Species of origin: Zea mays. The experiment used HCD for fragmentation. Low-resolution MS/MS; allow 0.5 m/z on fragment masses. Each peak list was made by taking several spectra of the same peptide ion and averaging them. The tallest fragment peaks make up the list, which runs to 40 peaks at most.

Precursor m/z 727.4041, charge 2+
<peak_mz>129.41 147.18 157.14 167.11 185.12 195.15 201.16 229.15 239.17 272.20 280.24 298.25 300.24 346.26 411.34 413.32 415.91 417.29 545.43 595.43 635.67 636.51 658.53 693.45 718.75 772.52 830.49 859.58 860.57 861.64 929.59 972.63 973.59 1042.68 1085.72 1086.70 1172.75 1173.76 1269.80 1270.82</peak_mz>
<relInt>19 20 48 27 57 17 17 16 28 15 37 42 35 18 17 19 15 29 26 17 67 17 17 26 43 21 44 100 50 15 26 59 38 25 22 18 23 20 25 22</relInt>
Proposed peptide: PSPSLLSNIQAAQK
How sure: 99%
Other possibilities: none found
Molecular formula: C63H108N18O21; Intensity explained: 64%; Backbone bonds with an ion: 11 of 13; Residues the ladder does not order: P1-S2, A12-Q13
Ions assigned: 147.18 y1, 346.26 y3, 417.29 y4, 545.43 y5, 658.53 y6, 772.52 y7, 859.58 y8, 972.63 y9, 1085.72 y10, 1172.75 y11, 1269.80 y12, 635.67 y12^2, 185.12 b2, 595.43 b6, 167.11 b2-H2O, 157.14 a2, 718.75 prec-H2O^2, 860.57 y8 iso1, 973.59 y9 iso1, 1086.70 y10 iso1, 1173.76 y11 iso1, 1270.82 y12 iso1